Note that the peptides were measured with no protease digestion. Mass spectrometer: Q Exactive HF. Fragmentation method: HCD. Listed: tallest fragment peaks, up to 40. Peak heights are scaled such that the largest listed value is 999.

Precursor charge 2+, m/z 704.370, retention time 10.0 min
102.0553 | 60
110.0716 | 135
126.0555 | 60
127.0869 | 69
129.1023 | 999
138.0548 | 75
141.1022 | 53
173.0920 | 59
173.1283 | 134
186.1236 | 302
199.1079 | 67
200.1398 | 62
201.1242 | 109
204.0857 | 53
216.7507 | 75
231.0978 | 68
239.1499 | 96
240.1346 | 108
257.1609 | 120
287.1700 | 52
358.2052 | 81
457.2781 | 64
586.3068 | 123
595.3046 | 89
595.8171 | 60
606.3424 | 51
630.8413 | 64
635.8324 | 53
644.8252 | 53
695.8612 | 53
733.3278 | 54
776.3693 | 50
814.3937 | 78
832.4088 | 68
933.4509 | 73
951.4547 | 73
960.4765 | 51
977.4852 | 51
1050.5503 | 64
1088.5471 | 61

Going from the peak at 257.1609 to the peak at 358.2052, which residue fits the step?
The gap amounts to 101.0443; the matching residue is threonine (T) at residue mass 101.0477.

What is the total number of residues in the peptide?
14 residues long.

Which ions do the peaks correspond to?
y6+: 606.3424
y9+ +ETD: 951.4547
y10+ +V: 1050.5503
b2+ +GK: 186.1236
b3+ +A: 257.1609
b4+ +T: 358.2052
b5+ +V: 457.2781
b10+: 960.4765
b11+ +K: 1088.5471
b12++ +T: 595.3046
y1-H2O+: 102.0553
y2-H2O+: 201.1242
y9-H2O+: 933.4509
b3-H2O+: 239.1499
b3-NH3+: 240.1346
b12-H2O++: 586.3068
b13-H2O++: 635.8324
parent-NH3++: 695.8612
int AT: 173.0920
int KA: 200.1398
int ET: 231.0978
int TGK: 287.1700

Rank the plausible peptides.
GKATVETDTGKTVT
Chance of being right: 99%
Alternatives: none found

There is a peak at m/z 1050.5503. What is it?
m/z 1050.5503 corresponds to y10+, i.e. the last 10 residues (VETDTGKTVT), charge 1+.

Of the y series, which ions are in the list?
y6, y9 and y10.